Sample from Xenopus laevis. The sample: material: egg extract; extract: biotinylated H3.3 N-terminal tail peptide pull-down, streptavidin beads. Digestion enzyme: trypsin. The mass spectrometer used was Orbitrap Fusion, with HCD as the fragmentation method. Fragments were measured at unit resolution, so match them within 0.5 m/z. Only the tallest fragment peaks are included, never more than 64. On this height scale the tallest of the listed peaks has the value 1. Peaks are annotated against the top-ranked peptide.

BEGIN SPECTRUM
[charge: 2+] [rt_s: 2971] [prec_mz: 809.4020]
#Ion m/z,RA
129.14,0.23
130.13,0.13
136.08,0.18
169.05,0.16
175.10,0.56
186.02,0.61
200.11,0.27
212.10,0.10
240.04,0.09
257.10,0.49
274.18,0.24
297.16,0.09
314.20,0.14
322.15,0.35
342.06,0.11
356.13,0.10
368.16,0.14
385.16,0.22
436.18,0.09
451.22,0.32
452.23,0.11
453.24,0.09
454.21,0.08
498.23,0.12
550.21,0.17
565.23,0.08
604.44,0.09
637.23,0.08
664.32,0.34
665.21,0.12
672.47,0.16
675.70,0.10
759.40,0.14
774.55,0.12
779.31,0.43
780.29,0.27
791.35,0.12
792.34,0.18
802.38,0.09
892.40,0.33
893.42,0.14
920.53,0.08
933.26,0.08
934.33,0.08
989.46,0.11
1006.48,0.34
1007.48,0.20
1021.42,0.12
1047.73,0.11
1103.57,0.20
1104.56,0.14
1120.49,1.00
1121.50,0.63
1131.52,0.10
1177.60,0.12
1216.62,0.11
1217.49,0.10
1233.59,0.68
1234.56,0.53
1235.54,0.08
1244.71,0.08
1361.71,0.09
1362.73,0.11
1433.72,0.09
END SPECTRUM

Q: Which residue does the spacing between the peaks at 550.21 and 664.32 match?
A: Measured gap 114.11 versus residue mass 114.04: a match to asparagine (N).

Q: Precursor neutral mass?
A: Subtract 1.00728 from the m/z and multiply the result by 2: 1616.789 Da.

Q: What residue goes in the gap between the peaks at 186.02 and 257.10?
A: Spacing 71.08 -> alanine (A), residue mass 71.04.

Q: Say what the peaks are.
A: b2-NH3 at 169.05, y1 at 175.10, b2 at 186.02, b3-NH3 at 240.04, b3 at 257.10, y2 at 322.15, b4-NH3 at 368.16, b4 at 385.16, y3 at 451.22, y3 13C at 452.23, b5 at 498.23, y4 at 550.21, y5 at 664.32, y5 13C at 665.21, y11-H2O^2 at 672.47, y6 at 779.31, y6 13C at 780.29, y7 at 892.40, y7 13C at 893.42, y8-NH3 at 989.46, y8 at 1006.48, y8 13C at 1007.48, y9 at 1120.49, y9 13C at 1121.50, y10 at 1233.59, y10 13C at 1234.56, y11 at 1361.71

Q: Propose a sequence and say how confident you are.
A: {"ANAQLNNLDNVEFR": 0.99}

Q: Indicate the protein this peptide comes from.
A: tRNA (uracil(54)-C(5))-methyltransferase (trmt2a.L, A0A8J0V8V8), residues 496 to 509 (other genes whose proteins hold it: 2).

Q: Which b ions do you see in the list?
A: b2, b3, b4 and b5.

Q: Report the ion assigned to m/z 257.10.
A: The peak at m/z 257.10 comes from b3, that is, the first 3 residues (ANA), charge 1+.